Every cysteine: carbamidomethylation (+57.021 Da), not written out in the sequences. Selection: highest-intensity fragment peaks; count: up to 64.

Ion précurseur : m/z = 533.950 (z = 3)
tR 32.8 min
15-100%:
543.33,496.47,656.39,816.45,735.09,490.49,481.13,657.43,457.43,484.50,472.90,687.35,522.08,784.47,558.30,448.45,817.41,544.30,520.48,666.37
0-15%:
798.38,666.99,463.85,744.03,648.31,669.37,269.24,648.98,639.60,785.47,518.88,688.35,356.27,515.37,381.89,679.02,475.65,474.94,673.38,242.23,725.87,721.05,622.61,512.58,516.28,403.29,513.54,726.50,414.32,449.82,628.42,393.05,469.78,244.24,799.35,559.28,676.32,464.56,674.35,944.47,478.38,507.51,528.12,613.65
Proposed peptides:
  SRIGEIKEETTSHL (99%)
Mods: none
Theoretical neutral mass: 1598.8264 Da
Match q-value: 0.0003
Measured neutral mass: 1598.828 Da
Cleavage: one end was not made by the enzyme
Order not fixed by the main ion series: S1-R2, I3-G4
Assigned peaks: {"543.33": "b5+", "656.39": "b6+", "816.45": "y7+", "735.09": "b13++", "490.49": "b13+++", "457.43": "b8++", "472.90": "y8++", "687.35": "y6+", "522.08": "b9++", "784.47": "b7+", "558.30": "y5+", "448.45": "b8-H2O++", "817.41": "y7+ iso1", "544.30": "b5+ iso1", "520.48": "y9-H2O++", "666.37": "b12++", "798.38": "y7-H2O+", "463.85": "y8-H2O++", "669.37": "y6-H2O+", "269.24": "y2+", "785.47": "b7+ iso1", "688.35": "y6+ iso1", "356.27": "y3+", "679.02": "y12++", "414.32": "b4+", "628.42": "a6+", "244.24": "b2+", "799.35": "y7-H2O+ iso1", "559.28": "y5+ iso1", "944.47": "y8+"}

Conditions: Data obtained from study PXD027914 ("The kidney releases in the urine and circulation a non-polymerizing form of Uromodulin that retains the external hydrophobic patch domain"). Origin (species): Homo sapiens. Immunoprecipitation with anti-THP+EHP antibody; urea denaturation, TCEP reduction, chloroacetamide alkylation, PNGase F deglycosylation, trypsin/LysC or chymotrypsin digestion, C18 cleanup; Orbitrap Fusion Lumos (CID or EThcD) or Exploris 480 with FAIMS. Recorded for this sample: method: Orbitrap Fusion Lumos, chymotrypsin digest, CID. The protease here was chymotrypsin. Fragmentation | CID. MS2 resolution: low (0.5 m/z tolerance).